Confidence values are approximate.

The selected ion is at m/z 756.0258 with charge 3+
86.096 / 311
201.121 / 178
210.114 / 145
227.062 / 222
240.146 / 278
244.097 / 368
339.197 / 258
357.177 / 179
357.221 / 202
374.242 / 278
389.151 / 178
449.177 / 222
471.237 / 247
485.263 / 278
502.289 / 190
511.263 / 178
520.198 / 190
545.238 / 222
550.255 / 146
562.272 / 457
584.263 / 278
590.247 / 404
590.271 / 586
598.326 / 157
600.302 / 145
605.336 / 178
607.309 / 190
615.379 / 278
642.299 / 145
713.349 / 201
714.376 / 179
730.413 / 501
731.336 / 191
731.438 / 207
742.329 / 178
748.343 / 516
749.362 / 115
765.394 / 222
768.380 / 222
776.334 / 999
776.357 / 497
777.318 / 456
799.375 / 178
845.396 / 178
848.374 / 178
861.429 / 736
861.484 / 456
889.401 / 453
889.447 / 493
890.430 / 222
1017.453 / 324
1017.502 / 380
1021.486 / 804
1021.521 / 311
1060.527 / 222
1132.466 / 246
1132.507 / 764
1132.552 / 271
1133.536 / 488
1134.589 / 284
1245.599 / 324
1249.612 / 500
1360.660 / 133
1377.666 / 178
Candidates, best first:
- RC(+57.02)C(+57.02)LWIQDLC(+57.02)MDLQNLK, 99%
Molecular formula: C95H156N28O28S4 | Backbone bonds with an ion: 10 of 16 | Protein's organism: Homo sapiens
Interpreted peaks: 374.242 y3, 502.289 y4, 615.379 y5, 730.413 y6, 1021.486 y8, 1249.612 y10, 1377.666 y11, 590.247 b4, 776.334 b5, 889.401 b6, 1132.507 b8, 1245.599 b9, 485.263 y4-NH3, 449.177 a3, 748.343 a5, 861.429 a6, 1133.536 precursor++, 357.177 IQD internal, 389.151 DLC(+57.02) internal, 86.096 L/I immonium

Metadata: Species of origin: Homo sapiens. Sample details: material: induced pluripotent stem cells; strain: 32R1-P32. Proteins were cut into peptides with trypsin. Instrument of acquisition: TripleTOF 5600.